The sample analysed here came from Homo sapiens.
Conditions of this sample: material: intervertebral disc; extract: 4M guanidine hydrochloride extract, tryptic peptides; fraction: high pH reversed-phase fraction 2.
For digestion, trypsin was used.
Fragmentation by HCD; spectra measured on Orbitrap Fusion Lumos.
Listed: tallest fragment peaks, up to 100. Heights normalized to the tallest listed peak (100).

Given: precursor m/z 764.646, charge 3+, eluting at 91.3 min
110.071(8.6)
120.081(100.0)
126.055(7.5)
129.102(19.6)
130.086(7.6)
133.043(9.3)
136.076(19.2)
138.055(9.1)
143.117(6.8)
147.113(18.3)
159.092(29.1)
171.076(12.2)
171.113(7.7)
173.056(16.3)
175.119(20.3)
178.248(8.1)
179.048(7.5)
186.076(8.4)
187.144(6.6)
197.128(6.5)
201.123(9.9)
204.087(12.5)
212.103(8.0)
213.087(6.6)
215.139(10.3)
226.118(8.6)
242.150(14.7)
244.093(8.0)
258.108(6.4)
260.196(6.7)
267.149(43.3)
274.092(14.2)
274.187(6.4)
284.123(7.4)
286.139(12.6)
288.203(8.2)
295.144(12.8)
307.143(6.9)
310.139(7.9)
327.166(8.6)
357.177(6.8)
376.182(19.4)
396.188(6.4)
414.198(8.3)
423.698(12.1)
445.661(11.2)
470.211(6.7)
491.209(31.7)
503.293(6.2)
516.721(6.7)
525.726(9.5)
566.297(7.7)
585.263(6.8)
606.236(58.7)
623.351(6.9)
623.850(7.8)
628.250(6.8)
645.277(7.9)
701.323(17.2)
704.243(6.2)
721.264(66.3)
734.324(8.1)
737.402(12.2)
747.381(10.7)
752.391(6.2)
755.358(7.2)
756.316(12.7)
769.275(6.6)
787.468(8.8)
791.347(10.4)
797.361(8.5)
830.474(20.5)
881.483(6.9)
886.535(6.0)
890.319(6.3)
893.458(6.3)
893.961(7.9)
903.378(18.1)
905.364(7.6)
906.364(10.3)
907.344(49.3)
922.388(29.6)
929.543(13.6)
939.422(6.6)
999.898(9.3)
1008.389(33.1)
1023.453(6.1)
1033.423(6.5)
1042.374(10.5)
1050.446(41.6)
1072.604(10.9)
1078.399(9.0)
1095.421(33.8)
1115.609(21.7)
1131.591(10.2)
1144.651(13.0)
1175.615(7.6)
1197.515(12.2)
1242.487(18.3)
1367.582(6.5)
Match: FFTSHNGMQFSTWDN[+0.9840]DNDK [confident]
PTMs: deamidation on N15; Intensity explained: 52%; Neutral mass: 2290.916 Da
Annotation:
- 147.113: y1
- 376.182: y3
- 491.209: y4
- 606.236: y5
- 721.264: y6
- 907.344: y7
- 1008.389: y8
- 1095.421: y9
- 1242.487: y10
- 905.364: y15++
- 295.144: b2
- 396.188: b3
- 734.324: b6
- 791.347: b7
- 922.388: b8
- 1050.446: b9
- 525.726: b9++
- 1197.515: b10
- 129.102: y1-H2O
- 130.086: y1-NH3
- 704.243: y6-NH3
- 890.319: y7-NH3
- 445.661: y7-NH3++
- 1078.399: y9-NH3
- 1033.423: b9-NH3
- 516.721: b9-H2O++
- 1367.582: b12-H2O
- 267.149: a2
- 110.071: Imm-H
- 120.081: Imm-F
- 159.092: Imm-W